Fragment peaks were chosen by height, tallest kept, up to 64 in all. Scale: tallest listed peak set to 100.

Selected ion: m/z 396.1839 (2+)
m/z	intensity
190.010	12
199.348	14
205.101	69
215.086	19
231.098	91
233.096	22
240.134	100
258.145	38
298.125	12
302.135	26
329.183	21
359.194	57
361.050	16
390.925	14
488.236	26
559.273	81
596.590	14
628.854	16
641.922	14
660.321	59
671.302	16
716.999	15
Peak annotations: {"231.098": "y(2)", "359.194": "y(3)", "488.236": "y(4)", "559.273": "y(5)", "660.321": "y(6)", "233.096": "b(2)", "215.086": "b(2)-H2O", "205.101": "a(2)", "240.134": "internal EK-H2O", "258.145": "internal EK", "302.135": "internal TAE", "329.183": "internal AEK"}
Assignment: MTAEKPD, 99%
Share of listed intensity explained: 81%
Bonds covered: 5 of 6
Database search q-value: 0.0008
Neutral mass: 790.353 Da
Residues whose order the peaks leave open: P6-D7

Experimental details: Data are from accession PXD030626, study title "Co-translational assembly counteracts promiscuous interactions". The specimen is from Saccharomyces cerevisiae. The sample: material: affinity pull-down eluate. Protein cleavage by trypsin. Run on Orbitrap Fusion Lumos. Charge deconvolution was applied to those fragments whose charge was readable.